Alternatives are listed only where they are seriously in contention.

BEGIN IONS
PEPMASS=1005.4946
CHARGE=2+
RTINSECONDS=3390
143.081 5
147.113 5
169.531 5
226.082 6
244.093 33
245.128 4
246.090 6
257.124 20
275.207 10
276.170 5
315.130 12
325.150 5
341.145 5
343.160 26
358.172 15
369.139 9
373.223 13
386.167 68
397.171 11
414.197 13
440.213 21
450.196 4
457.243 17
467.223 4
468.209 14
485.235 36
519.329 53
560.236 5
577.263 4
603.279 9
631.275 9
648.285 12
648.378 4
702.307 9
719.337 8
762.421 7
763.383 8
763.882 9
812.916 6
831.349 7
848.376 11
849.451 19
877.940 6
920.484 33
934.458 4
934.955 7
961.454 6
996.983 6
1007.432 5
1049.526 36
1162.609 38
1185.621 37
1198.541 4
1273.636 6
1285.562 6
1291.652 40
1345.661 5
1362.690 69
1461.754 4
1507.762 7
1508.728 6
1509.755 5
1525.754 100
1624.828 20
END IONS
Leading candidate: AANEVYAELEASNEPFKK, 99%
Molecular formula: C89H136N22O31
Precursor error: +0.2 ppm
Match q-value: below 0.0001
Taxon: Paracoccus denitrificans
Peak identities: 143.08: b2+; 147.11: y1+; 226.08: int(NE-H2O); 244.09: int(NE); 245.13: int(PF); 257.12: b3+; 275.21: y2+; 276.17: int(FK); 315.13: int(ANE); 325.15: int(NEV-H2O); 341.15: int(NEP); 343.16: int(NEV); 358.17: a4+; 369.14: b4-NH3+; 373.22: int(PFK); 386.17: b4+; 414.20: int(ANEV); 457.24: a5+; 467.22: b5-H2O+; 468.21: b5-NH3+; 485.24: b5+; 519.33: y4+; 631.28: b6-NH3+; 648.38: y5+; 702.31: b7-NH3+; 719.34: b7+; 762.42: y6+; 763.38: y13++; 763.88: y13++ M+1; 812.92: y14++; 831.35: b8-NH3+; 848.38: b8+; 849.45: y7+; 920.48: y8+; 934.46: y16++; 934.96: y16++ M+1; 961.45: b9+; 996.98: precursor-NH3++; 1049.53: y9+; 1162.61: y10+; 1273.64: y11-H2O+; 1291.65: y11+; 1345.66: y12-NH3+; 1362.69: y12+; 1508.73: y13-NH3+; 1525.75: y13+; 1624.83: y14+

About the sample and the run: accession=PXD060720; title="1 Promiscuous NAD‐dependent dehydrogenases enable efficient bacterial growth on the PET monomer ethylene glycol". The biological source of the sample is Paracoccus denitrificans SD1. Cell pellets lysed in detergent with heat and sonication, reduced (TCEP), alkylated (iodoacetamide), SP3 cleanup and tryptic digest, C18 desalting; nanoLC C18 reversed-phase, Orbitrap, data-independent acquisition. Sample conditions: material: cells. The proteins had been digested by trypsin. MS/MS on Orbitrap Exploris 480, fragmentation by HCD.